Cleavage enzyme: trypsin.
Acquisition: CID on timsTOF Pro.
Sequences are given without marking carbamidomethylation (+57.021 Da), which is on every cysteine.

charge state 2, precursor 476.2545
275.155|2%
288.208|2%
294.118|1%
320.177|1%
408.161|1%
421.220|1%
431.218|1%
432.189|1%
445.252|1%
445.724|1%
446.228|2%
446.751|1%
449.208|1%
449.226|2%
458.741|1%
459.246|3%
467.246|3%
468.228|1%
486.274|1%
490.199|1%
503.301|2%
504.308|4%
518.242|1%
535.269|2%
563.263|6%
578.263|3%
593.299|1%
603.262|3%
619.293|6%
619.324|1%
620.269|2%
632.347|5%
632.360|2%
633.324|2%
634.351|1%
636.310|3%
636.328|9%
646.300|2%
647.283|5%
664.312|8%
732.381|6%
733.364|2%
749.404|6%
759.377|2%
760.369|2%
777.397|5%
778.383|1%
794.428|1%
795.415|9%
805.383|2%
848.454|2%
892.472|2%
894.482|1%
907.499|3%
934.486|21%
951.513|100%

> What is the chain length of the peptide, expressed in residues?
A total of 7 residues.

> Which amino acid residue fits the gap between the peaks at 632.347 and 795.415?
It works out to 163.068, which fits tyrosine (Y) (residue mass 163.063).

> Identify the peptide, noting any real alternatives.
RYENTLR
Probability: 99%

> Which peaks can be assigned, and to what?
288.21 -> y2 | 503.30 -> y4 | 632.35 -> y5 | 795.42 -> y6 | 320.18 -> b2 | 449.23 -> b3 | 563.26 -> b4 | 664.31 -> b5 | 777.40 -> b6 | 486.27 -> y4-NH3 | 778.38 -> y6-NH3 | 431.22 -> b3-H2O | 432.19 -> b3-NH3 | 646.30 -> b5-H2O | 647.28 -> b5-NH3 | 759.38 -> b6-H2O | 760.37 -> b6-NH3 | 421.22 -> a3 | 535.27 -> a4 | 749.40 -> a6 | 467.25 -> prec-H2O 2+ | 951.51 -> prec

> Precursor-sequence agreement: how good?
The theoretical m/z is 476.2540, which gives an error of +1.1 ppm.